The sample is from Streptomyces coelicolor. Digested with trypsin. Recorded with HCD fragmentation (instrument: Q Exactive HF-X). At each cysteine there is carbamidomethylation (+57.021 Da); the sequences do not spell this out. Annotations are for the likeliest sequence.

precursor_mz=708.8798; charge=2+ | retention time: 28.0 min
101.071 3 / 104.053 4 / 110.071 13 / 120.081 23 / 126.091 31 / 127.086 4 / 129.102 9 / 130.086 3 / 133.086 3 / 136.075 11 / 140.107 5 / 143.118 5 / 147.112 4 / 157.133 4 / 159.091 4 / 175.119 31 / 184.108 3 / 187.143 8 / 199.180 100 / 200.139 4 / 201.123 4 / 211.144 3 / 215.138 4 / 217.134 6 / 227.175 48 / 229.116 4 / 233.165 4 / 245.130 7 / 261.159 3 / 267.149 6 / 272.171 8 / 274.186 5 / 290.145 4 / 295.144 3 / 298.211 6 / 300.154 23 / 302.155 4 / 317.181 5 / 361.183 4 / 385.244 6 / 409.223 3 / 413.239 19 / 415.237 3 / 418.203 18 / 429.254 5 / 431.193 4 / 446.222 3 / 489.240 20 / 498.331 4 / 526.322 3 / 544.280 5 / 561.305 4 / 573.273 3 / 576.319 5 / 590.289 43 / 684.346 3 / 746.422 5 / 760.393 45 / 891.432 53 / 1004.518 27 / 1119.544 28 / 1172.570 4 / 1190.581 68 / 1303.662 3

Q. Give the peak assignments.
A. 175.119 = y1, 290.145 = y2, 361.183 = y3, 418.203 = y4, 489.240 = y5, 590.289 = y6, 760.393 = y7, 891.432 = y8, 446.222 = y8^2, 1004.518 = y9, 1119.544 = y10, 1190.581 = y11, 1303.662 = y12, 227.175 = b2, 298.211 = b3, 413.239 = b4, 526.322 = b5, 1172.570 = y11-18, 199.180 = a2, 385.244 = a4, 498.331 = a5, 201.123 = internal DL-28, 217.134 = internal LM-28, 229.116 = internal DL, 245.130 = internal LM, 300.154 = internal IAD, 302.155 = internal MK(ac), 415.237 = internal LMK(ac), 431.193 = internal ADLM, 104.053 = imm(M), 126.091 = imm(K(ac)-17), 143.118 = imm(K(ac))

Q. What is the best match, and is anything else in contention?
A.
- LIADLMK(ac)TAGADR [99%]

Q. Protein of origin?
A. Ribose-phosphate pyrophosphokinase (prs, Q9K3U0), residues 119 to 131.

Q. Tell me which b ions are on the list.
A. b2, b3, b4 and b5.

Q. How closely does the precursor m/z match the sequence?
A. Since the calculated m/z is 708.8794, the error works out to +0.6 ppm.

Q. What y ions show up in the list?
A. y1, y2, y3, y4, y5, y6, y7, y8, y9, y10, y11 and y12.